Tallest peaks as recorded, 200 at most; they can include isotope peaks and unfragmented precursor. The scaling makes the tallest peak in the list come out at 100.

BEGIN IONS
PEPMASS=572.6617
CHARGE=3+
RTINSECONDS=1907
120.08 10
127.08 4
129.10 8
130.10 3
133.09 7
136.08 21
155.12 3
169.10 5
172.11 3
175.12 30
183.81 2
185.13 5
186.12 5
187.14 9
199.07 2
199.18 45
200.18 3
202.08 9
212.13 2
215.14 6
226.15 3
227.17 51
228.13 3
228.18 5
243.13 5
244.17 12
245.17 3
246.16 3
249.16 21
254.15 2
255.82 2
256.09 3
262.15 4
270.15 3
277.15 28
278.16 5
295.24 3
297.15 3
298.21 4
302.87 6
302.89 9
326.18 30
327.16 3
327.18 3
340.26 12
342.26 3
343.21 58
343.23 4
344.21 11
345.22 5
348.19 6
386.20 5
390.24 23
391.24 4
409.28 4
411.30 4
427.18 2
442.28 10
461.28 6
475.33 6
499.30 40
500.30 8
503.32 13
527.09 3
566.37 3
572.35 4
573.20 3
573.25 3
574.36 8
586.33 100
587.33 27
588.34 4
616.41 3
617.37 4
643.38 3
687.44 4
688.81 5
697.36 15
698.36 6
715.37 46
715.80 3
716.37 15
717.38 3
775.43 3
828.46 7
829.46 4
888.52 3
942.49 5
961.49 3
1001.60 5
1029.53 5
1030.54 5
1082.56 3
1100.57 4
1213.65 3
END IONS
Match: LLIYLASNLESGVPAR
How sure: confident, 99%
Elemental formula: C78H130N20O23 | Precursor error: +0.9 ppm | Explained intensity: 81% | Backbone bonds with an ion: 13 of 15 | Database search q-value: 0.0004 | Precursor neutral mass: 1714.963 Da
Fragment ions:
* 136.08 = imm Y
* 169.10 = PA internal
* 172.11 = y3++
* 175.12 = y1
* 185.13 = LA internal
* 199.18 = a2
* 200.18 = a2 isotope
* 202.08 = SN internal
* 215.14 = LE-CO internal
* 227.17 = b2
* 228.13 = NL internal
* 228.18 = b2 isotope
* 243.13 = LE internal
* 246.16 = y2
* 249.16 = IY-CO internal
* 254.15 = GVP internal
* 277.15 = IY internal
* 278.16 = IY internal isotope
* 326.18 = y3-NH3
* 327.18 = y3-NH3 isotope
* 340.26 = b3
* 343.21 = y3
* 344.21 = y3 isotope
* 345.22 = y3 2nd isotope
* 348.19 = YLA internal
* 386.20 = LASN internal
* 390.24 = LIY internal
* 391.24 = LIY internal isotope
* 442.28 = y4
* 461.28 = IYLA internal
* 475.33 = a4
* 499.30 = y5
* 500.30 = y5 isotope
* 503.32 = b4
* 586.33 = y6
* 587.33 = y6 isotope
* 588.34 = y6 2nd isotope
* 616.41 = b5
* 687.44 = b6
* 697.36 = y7-H2O
* 698.36 = y7-H2O isotope
* 715.37 = y7
* 716.37 = y7 isotope
* 717.38 = y7 2nd isotope
* 828.46 = y8
* 829.46 = y8 isotope
* 888.52 = b8
* 1001.60 = b9
* 1029.53 = y10
* 1030.54 = y10 isotope
* 1082.56 = y11-H2O
* 1100.57 = y11
* 1213.65 = y12

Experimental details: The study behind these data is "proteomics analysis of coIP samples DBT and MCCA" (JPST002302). Taxon: Mus musculus. Experimental condition: genotype: wild type; treatment: IgG control pull-down. The digesting enzyme was trypsin. Run on Q Exactive, fragmented with HCD.